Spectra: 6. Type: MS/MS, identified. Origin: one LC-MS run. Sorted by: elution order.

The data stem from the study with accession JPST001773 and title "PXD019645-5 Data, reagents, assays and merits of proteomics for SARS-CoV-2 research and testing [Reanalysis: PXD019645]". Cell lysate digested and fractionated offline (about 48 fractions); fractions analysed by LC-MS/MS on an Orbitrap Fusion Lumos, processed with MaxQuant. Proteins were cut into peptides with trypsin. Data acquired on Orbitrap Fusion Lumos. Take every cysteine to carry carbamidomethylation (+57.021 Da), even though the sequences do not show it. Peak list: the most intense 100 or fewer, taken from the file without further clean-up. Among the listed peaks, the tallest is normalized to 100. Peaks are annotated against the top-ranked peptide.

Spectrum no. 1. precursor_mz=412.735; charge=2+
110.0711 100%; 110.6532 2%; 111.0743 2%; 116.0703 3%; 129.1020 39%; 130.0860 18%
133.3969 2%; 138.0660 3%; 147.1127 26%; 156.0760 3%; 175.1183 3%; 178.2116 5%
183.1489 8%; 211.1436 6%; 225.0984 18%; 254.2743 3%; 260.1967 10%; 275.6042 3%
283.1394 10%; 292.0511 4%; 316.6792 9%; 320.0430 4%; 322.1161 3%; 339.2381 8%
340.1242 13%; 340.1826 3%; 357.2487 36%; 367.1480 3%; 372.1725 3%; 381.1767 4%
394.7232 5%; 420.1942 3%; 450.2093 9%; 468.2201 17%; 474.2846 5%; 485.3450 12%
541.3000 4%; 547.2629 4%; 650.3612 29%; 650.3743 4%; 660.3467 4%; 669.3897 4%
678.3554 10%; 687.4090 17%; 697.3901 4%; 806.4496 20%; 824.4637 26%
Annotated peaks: [(147.1127, "y1"), (260.1967, "y2"), (357.2487, "y3"), (485.3450, "y4"), (687.4090, "y6"), (225.0984, "b2"), (340.1242, "b3"), (468.2201, "b4"), (283.1394, "b5++"), (678.3554, "b6"), (129.1020, "y1-H2O"), (130.0860, "y1-NH3"), (339.2381, "y3-H2O"), (669.3897, "y6-H2O"), (322.1161, "b3-H2O"), (450.2093, "b4-H2O"), (547.2629, "b5-H2O"), (660.3467, "b6-H2O"), (650.3612, "a6"), (824.4637, "precursor"), (183.1489, "internal PL-CO"), (211.1436, "internal PL"), (110.0711, "H immonium"), (111.0743, "H immonium isotope")]
ID: HSDKPLK
Certainty: secure
Explained intensity: 81%

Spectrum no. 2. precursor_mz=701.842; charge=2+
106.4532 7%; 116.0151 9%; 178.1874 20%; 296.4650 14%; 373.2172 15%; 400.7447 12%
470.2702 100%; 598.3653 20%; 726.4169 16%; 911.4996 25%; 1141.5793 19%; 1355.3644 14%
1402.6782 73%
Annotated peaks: [(373.2172, "y3"), (470.2702, "y4"), (598.3653, "y5"), (726.4169, "y6"), (911.4996, "y8"), (1141.5793, "y10")]
ID: CTTEGQQKPPTR
Certainty: secure
Explained intensity: 56%

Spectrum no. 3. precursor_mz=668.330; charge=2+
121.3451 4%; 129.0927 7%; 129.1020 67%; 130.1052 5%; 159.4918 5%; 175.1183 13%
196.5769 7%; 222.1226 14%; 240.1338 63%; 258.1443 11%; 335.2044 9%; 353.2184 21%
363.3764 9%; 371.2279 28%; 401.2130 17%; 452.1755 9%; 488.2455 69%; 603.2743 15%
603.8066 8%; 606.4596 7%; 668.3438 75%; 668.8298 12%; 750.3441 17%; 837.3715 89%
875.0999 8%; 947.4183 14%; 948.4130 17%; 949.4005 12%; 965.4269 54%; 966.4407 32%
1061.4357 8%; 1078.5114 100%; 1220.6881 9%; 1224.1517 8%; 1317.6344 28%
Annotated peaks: [(175.1183, "y1"), (401.2130, "y3"), (488.2455, "y4"), (603.2743, "y5"), (750.3441, "y6"), (837.3715, "y7"), (965.4269, "y8"), (1078.5114, "y9"), (603.8066, "y10++"), (258.1443, "b2"), (371.2279, "b3"), (947.4183, "y8-H2O"), (240.1338, "b2-H2O"), (353.2184, "b3-H2O")]
ID: EKLQSFDSPER
Certainty: secure
Explained intensity: 60%

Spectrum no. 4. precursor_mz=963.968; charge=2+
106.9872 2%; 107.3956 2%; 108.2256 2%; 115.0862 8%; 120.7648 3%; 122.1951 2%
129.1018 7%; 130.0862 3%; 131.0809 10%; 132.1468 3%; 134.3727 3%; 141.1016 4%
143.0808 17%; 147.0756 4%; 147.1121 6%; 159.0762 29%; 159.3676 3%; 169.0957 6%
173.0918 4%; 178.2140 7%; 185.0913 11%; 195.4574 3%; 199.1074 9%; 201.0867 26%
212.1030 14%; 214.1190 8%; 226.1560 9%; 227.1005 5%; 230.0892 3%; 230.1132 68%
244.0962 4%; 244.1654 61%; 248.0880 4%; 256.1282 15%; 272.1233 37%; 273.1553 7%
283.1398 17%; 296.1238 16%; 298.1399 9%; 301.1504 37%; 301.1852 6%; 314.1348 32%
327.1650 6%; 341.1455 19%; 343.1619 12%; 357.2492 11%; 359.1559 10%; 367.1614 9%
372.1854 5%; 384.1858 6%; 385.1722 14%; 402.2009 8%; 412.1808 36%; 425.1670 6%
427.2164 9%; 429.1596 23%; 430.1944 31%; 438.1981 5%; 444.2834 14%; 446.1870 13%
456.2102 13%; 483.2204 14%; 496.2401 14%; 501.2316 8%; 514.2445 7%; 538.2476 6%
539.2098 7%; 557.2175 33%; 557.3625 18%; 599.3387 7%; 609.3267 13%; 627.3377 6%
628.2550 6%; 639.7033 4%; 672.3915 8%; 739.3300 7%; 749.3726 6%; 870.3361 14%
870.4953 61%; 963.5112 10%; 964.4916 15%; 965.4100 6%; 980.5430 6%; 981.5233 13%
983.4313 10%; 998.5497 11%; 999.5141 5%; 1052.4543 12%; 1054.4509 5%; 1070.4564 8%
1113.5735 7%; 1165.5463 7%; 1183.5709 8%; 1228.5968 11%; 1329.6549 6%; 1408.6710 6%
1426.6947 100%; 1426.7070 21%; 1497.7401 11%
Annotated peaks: [(147.1121, "y1"), (244.1654, "y2"), (357.2492, "y3"), (444.2834, "y4"), (557.3625, "y5"), (672.3915, "y6"), (870.4953, "y8"), (998.5497, "y9"), (1113.5735, "y10"), (1228.5968, "y11"), (1329.6549, "y12"), (1426.7070, "y13"), (1497.7401, "y14"), (749.3726, "y14++"), (159.0762, "b2"), (230.1132, "b3"), (301.1504, "b4"), (430.1944, "b5"), (501.2316, "b6"), (129.1018, "y1-H2O"), (130.0862, "y1-NH3"), (226.1560, "y2-H2O"), (980.5430, "y9-H2O"), (981.5233, "y9-NH3"), (212.1030, "b3-H2O"), (283.1398, "b4-H2O"), (412.1808, "b5-H2O"), (483.2204, "b6-H2O"), (131.0809, "a2"), (273.1553, "a4"), (402.2009, "a5"), (115.0862, "internal AA-CO"), (141.1016, "internal AP-CO"), (143.0808, "internal AA"), (169.0957, "internal AP"), (173.0918, "internal AE-CO"), (199.1074, "internal PT"), (201.0867, "internal AE"), (214.1190, "internal AAA"), (272.1233, "internal AAE"), (296.1238, "internal PTD-H2O"), (298.1399, "internal EAP"), (314.1348, "internal PTD"), (327.1650, "internal QPT"), (341.1455, "internal DQP"), (343.1619, "internal AAAE"), (385.1722, "internal APTD"), (427.2164, "internal PTDL"), (429.1596, "internal PTDD"), (557.2175, "internal PTDDQ"), (627.3377, "internal PTDLSL")]
ID: SAAAEAPTDDQPTDLSLPK
Certainty: secure
Explained intensity: 67%

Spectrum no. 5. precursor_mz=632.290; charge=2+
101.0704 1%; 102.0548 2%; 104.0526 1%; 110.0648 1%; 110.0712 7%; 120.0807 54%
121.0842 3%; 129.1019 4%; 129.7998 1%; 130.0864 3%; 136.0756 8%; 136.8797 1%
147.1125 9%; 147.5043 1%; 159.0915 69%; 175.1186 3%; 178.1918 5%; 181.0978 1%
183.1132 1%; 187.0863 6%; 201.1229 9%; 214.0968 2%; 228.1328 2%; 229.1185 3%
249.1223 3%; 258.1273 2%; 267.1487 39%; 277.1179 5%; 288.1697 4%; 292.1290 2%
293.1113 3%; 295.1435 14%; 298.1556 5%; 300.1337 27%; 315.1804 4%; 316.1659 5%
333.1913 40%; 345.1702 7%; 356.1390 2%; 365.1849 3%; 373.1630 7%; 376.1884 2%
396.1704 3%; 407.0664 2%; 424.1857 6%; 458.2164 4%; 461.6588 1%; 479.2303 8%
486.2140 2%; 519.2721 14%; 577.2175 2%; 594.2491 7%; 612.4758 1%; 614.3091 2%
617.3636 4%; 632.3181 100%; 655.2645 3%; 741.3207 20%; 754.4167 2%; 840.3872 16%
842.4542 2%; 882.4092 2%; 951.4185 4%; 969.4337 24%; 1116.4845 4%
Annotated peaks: [(147.1125, "y1"), (365.1849, "y3"), (479.2303, "y4"), (594.2491, "y5"), (741.3207, "y6"), (840.3872, "y7"), (969.4337, "y8"), (295.1435, "b2"), (424.1857, "b3"), (129.1019, "y1-H2O"), (130.0864, "y1-NH3"), (951.4185, "y8-H2O"), (267.1487, "a2"), (201.1229, "internal EV-CO"), (229.1185, "internal EV"), (249.1223, "internal FE-CO"), (277.1179, "internal FE"), (376.1884, "internal FEV"), (102.0548, "E immonium"), (104.0526, "M immonium"), (120.0807, "F immonium"), (121.0842, "F immonium isotope")]
ID: FFEVFDNSMK
Certainty: secure
Explained intensity: 39%

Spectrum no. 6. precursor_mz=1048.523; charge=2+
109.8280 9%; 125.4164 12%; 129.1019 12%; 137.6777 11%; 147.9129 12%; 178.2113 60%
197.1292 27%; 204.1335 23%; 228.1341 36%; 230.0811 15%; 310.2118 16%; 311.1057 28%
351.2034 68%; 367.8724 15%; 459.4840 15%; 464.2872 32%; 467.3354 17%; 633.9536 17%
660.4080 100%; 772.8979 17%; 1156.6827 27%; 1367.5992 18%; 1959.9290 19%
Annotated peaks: [(204.1335, "y2"), (351.2034, "y3"), (464.2872, "y4"), (660.4080, "y6"), (1156.6827, "y11"), (228.1341, "b2"), (129.1019, "y1-H2O"), (197.1292, "internal PV"), (310.2118, "internal LPV"), (311.1057, "internal YM(ox)")]
ID: VQYM(ox)TGEDPSQALPVIFGK
Certainty: probable
Explained intensity: 61%